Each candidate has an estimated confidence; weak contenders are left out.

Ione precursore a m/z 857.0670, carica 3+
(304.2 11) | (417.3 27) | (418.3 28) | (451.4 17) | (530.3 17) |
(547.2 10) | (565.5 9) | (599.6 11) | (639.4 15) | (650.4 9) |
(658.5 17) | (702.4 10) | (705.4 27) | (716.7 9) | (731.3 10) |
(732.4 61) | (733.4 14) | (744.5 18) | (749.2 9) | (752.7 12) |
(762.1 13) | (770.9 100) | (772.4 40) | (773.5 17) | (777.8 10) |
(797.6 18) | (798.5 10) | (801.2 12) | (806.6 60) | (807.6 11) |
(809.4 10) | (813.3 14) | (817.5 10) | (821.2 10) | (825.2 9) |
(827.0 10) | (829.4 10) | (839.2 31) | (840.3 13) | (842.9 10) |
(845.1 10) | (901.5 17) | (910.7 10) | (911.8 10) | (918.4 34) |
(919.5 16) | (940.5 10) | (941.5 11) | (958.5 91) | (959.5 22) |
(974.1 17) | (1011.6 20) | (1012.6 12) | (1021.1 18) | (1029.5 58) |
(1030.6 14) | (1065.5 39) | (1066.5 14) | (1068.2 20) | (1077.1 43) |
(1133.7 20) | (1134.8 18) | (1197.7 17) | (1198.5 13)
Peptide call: [+304.2071]-LC[+47.9847]YDAFTENMAGENQLLER
Conf.: 0.85
Also possible: n/a
Modifications: a TMTpro tag on the N-terminus and trioxidation on C2; Elemental formula: C102[13C]7H170N26[15N]2O39S2; Error: -0.2 ppm; Explained intensity: 60%; Bond coverage: 14 of 18; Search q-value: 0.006; Protein match: DNA-dependent protein kinase catalytic subunit (PRKDC, P78527); Residues: 1918-1936; Species: Homo sapiens; Observed mass: 2568.179 Da; Order taken from the database: C2-Y3, D4-A5, E8-N9, E18-R19
Fragment annotation: 304.2 is y_2, 417.3 is y_3, 418.3 is b_1, 451.4 is y_7++, 530.3 is y_4, 658.5 is y_5, 702.4 is y_12++, 705.4 is b_9++, 732.4 is b_3, 733.4 is b_3 iso1, 770.9 is b_10++, 772.4 is y_6, 773.5 is y_6 iso1, 806.6 is b_11++, 829.4 is b_4-H2O, 901.5 is y_7, 918.4 is b_5, 940.5 is y_8-H2O, 941.5 is y_8-NH3, 958.5 is y_8, 959.5 is y_8 iso1, 1029.5 is y_9, 1030.6 is y_9 iso1, 1065.5 is b_6, 1066.5 is b_6 iso1, 1133.7 is b_17++

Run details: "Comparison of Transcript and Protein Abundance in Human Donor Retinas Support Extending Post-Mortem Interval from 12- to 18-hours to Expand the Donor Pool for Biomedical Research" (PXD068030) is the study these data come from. The sample under study is from Homo sapiens. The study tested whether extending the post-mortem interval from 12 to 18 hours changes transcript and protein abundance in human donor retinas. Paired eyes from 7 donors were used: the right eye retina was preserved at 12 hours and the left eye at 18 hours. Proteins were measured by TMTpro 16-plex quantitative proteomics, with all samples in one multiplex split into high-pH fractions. Retina punches were lysed in SDS/TEAB by bead beating and sonication, then S-Trap trypsin digested and TMTpro 16-plex labelled. The mixture was split into 20 online high-pH fractions, then run on low-pH 140-min RP LC on an Orbitrap Eclipse with SPS-MS3. Proteins were cut into peptides with trypsin. Instrument and fragmentation method: Orbitrap Eclipse, CID. Low-resolution MS/MS; allow 0.5 m/z on fragment masses.